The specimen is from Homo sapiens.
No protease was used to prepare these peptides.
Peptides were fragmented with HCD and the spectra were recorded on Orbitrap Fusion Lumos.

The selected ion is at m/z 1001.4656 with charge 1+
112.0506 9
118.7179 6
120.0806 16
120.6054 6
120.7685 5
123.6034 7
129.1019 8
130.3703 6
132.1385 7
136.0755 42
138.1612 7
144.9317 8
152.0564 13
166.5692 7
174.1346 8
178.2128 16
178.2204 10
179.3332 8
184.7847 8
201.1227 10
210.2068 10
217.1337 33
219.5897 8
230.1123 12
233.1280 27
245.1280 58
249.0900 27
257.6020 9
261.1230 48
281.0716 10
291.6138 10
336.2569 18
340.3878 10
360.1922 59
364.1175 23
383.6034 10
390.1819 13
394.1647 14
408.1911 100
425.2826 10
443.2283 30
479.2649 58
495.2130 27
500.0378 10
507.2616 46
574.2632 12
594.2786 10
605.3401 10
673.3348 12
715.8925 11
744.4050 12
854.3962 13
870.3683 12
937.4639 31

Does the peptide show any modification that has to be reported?
Yes (oxidation on M6).

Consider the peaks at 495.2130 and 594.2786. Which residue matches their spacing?
The match is valine (V): gap 99.0656, residue mass 99.0684.

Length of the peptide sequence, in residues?
It has 8 residues.

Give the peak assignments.
| m/z | ion |
|---|---|
| 120.0806 | Imm-F |
| 136.0755 | Imm-Y |
| 217.1337 | a2 |
| 245.1280 | b2 |
| 360.1922 | int PYV |
| 364.1175 | int TM[+15.9949]D |
| 394.1647 | y3 |
| 408.1911 | b3 |
| 479.2649 | a4 |
| 495.2130 | y4 |
| 507.2616 | b4 |
| 594.2786 | y5 |
| 854.3962 | y7 |
| 870.3683 | b7 |
| 937.4639 | parent-CH4SO |

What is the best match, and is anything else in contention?
1) FPYVTM[+15.9949]DI (confidence 0.99)